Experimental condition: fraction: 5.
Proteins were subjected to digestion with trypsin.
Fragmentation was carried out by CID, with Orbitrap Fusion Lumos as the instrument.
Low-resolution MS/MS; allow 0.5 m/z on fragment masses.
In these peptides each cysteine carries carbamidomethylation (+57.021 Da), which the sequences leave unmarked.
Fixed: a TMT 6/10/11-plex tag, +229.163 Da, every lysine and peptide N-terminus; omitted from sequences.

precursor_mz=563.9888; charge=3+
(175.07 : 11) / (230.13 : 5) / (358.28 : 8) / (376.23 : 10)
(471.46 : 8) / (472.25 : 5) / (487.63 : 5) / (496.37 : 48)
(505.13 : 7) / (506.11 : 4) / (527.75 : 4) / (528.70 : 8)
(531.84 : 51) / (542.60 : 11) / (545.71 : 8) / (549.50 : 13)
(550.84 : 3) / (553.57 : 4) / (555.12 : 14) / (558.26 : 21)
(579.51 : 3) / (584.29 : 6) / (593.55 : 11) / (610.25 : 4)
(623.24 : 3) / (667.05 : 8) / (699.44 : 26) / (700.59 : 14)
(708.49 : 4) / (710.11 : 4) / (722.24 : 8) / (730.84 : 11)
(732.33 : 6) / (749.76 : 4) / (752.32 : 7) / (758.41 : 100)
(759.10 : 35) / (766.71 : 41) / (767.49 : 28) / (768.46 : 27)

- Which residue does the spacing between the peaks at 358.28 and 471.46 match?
  A gap of 113.18 fits leucine or isoleucine (L/I), residue mass 113.08.

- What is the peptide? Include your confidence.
  QLIDKETNDR
Estimated confidence: 99%
Could also be: none found

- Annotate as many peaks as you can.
  175.07 -> y1; 358.28 -> b1; 471.46 -> b2; 496.37 -> y6++; 505.13 -> y4; 528.70 -> b5++; 558.26 -> precursor-H2O+++; 593.55 -> b6++; 610.25 -> y8++; 667.05 -> y9++; 699.44 -> b4; 700.59 -> b4 isotope; 758.41 -> b9++

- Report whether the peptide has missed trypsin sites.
  n = 1; after K5.